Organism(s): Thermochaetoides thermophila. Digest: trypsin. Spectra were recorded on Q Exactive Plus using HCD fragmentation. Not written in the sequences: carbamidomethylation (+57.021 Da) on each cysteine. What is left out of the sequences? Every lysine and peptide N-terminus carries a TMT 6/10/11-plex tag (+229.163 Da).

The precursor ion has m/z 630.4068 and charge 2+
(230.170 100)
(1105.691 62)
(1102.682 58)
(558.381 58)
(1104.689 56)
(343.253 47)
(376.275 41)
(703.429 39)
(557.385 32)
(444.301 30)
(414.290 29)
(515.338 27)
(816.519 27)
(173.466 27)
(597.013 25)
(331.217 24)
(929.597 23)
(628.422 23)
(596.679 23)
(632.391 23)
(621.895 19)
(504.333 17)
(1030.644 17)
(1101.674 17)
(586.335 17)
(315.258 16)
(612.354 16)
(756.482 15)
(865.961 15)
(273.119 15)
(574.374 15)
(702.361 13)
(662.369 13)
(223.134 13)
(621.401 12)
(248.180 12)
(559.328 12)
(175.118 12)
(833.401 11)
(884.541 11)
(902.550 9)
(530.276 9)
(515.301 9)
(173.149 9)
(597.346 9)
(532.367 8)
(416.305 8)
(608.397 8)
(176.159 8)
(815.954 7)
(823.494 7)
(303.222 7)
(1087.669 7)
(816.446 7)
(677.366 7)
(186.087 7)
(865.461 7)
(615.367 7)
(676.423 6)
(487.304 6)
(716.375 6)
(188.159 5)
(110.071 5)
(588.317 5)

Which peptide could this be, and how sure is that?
{"TLLAQQK": "almost certain"}

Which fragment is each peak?
376.28 [y1+], 504.33 [y2+], 632.39 [y3+], 703.43 [y4+], 816.52 [y5+], 929.60 [y6+], 331.22 [b1+], 444.30 [b2+], 557.39 [b3+], 628.42 [b4+], 756.48 [b5+], 884.54 [b6+], 487.30 [y2-NH3+], 615.37 [y3-NH3+], 303.22 [a1+], 416.31 [a2+], 621.40 [precursor-H2O++], 621.90 [precursor-NH3++], 230.17 [tag ion]

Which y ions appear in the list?
y1, y2, y3, y4, y5 and y6.

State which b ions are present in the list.
b1, b2, b3, b4, b5 and b6.

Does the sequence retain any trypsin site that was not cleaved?
Count: 0.